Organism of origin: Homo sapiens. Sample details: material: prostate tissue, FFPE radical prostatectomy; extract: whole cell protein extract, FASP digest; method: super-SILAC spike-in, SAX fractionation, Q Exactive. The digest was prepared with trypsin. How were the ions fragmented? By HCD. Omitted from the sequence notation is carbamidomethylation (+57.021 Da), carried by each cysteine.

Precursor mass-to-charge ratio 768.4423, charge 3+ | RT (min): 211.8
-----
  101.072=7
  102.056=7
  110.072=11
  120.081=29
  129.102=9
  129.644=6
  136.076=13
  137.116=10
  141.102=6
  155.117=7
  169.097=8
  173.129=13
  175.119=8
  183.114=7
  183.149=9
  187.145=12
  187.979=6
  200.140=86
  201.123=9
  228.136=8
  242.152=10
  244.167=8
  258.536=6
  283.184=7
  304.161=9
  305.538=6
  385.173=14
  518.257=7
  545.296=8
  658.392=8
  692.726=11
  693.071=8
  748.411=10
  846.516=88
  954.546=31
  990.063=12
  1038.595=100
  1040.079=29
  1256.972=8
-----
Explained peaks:
mz,ion
175.119,y1 +R
304.161,y2 +E
545.296,y4 +QL
658.392,y5 +I
846.516,y14++
954.546,y16++ +TD
990.063,y17++ +A
1038.595,y18++ +P
228.136,b2 +NL
200.140,a2
141.102,PA-CO internal
169.097,PA internal
242.152,LQ internal
385.173,PATD internal
101.072,imm(Q)
102.056,imm(E)
Interpretation: NLPATDPLQRELLALIQLER - fairly high
Chemical formula: C102H175N29O31 | Matched intensity: 63% | Bonds covered: 8 of 19 | Protein: Extracellular matrix protein 1 (ECM1, Q16610) | Protein's organism: Homo sapiens